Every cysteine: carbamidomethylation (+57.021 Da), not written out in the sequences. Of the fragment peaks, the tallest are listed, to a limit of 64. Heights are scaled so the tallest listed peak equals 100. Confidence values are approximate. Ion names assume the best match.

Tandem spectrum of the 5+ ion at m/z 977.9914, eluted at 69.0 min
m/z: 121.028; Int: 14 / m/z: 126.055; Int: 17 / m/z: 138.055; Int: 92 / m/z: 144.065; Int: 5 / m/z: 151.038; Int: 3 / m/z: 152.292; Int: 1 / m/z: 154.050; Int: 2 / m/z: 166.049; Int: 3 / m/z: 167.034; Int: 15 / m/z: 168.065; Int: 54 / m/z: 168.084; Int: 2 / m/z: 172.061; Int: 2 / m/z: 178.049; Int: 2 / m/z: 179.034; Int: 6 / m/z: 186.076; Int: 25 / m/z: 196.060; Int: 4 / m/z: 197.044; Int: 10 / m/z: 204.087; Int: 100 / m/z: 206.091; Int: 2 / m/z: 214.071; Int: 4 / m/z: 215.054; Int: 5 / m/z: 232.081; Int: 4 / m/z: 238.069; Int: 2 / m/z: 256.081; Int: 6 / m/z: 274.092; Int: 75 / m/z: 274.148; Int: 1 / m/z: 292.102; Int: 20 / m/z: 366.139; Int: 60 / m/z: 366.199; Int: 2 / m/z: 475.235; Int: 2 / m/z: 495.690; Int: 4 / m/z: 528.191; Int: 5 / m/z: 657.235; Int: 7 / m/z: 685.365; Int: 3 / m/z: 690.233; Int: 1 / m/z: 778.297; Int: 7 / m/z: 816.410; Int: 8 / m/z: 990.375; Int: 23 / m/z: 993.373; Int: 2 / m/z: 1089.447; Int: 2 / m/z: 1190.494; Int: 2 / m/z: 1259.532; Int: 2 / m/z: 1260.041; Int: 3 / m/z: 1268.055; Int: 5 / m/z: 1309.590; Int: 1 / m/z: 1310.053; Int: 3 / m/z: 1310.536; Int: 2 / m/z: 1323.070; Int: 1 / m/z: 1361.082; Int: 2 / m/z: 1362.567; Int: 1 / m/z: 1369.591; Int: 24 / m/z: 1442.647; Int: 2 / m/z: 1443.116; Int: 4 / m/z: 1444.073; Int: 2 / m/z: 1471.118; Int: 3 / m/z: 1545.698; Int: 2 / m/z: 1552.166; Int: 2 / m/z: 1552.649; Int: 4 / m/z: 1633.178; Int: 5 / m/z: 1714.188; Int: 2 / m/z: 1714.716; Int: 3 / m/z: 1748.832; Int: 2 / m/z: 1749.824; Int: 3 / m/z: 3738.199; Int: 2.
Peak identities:
ion	m/z
HexNAc fragment oxonium	138.055
HexNAc fragment oxonium	144.065
HexNAc-2H2O oxonium	168.065
HexNAc-H2O oxonium	186.076
HexNAc oxonium	204.087
HexHexNAc oxonium	366.139
b4	475.235
y8^2	495.690
Hex2HexNAc oxonium	528.191
b6	685.365
y6	778.297
b7	816.410
y8	990.375
y9	1089.447
y10	1190.494
Y0^2	1268.055
Y1^2	1369.591
Y2^2	1471.118
Y3^2	1552.166
Y4^2	1633.178
Y5^2	1714.188
ID: KVSCPIMPCSNATVPDGECCPR, glycosylated (about 2351 Da of glycan, composition uncertain), high, 90%
Observed mass: 4884.921 Da

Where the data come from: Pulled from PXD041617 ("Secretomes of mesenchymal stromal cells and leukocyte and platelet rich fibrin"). Sample organism: Homo sapiens. Sample details: material: L-PRF conditioned medium; extract: conditioned medium, 3 kDa ultrafiltration. Protease: trypsin. Acquired on LTQ Orbitrap Elite with HCD.